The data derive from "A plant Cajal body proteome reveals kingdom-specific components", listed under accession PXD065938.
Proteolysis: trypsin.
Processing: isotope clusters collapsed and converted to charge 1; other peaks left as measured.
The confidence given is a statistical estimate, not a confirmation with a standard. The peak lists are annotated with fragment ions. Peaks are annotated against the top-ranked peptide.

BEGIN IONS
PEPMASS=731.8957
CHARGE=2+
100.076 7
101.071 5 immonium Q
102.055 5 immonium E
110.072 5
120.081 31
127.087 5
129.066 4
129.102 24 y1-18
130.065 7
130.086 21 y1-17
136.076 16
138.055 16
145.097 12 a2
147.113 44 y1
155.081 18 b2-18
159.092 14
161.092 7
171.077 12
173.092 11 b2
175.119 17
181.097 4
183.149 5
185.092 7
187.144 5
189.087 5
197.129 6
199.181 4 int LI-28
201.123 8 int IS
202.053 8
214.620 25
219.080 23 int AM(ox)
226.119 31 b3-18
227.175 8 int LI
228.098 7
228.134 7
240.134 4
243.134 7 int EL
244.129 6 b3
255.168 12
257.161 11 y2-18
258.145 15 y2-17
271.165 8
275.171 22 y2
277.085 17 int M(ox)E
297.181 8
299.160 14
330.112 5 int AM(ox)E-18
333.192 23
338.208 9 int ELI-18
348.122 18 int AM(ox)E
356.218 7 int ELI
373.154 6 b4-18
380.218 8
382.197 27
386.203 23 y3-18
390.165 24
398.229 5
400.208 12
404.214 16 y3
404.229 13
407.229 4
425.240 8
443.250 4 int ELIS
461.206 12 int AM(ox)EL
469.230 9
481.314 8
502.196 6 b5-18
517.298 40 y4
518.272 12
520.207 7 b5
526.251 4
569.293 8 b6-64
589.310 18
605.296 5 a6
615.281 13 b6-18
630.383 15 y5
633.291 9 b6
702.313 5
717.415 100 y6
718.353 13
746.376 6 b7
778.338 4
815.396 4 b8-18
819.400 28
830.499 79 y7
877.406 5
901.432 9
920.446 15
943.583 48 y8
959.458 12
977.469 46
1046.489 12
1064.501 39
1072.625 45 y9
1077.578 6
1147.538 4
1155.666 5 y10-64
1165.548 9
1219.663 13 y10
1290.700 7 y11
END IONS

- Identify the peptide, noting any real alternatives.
  ATAM(ox)ELISILEQK
Confidence: 99%

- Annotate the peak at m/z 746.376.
  What appears at m/z 746.376 is b7, namely the first 7 residues (ATAMELI), charge 1+.